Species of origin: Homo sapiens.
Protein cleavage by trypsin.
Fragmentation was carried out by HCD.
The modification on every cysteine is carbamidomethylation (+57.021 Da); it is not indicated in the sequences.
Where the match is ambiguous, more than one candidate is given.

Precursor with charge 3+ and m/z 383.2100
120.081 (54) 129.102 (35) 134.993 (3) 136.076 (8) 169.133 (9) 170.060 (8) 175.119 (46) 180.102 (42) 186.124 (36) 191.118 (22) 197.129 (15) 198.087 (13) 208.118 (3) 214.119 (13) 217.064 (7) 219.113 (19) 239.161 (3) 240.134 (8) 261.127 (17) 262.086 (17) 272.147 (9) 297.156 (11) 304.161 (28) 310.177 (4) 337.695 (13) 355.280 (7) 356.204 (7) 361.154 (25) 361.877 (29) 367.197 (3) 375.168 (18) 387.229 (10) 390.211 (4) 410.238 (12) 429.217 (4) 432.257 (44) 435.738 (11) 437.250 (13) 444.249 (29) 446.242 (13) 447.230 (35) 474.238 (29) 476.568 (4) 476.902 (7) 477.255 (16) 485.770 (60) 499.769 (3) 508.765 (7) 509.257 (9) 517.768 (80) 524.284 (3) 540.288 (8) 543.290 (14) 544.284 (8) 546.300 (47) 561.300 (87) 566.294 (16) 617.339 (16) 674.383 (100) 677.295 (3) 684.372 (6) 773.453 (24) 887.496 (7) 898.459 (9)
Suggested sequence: LM[Oxidation]NVIEKER
Match probability: 0.99
Molecular formula: C48H86N14O16S
Mass error: +1.3 ppm
Cleavages seen: 8 of 8
From protein: Replication factor C subunit 2 (RFC2, P35250)
Location: 202-210
Peak annotations:
y1 175.119
NV-CO internal 186.124
b2-CH4SO 197.129
y3-NH3++ 208.118
NV internal 214.119
b2 261.127
M[Oxidation]N internal 262.086
y4-H2O++ 272.147
y2 304.161
y5++ 337.695
M[Oxidation]NV internal 361.154
p-CH4SO+++ 361.877
b3 375.168
y6++ 387.229
b4-CH4SO 410.238
y3 432.257
y7-NH3++ 435.738
y7++ 444.249
a4 446.242
b4 474.238
y8-CH4SO++ 485.770
y8-H2O++ 508.765
y8-NH3++ 509.257
y8++ 517.768
y4-H2O 543.290
y4 561.300
y5 674.383
y6 773.453
y7 887.496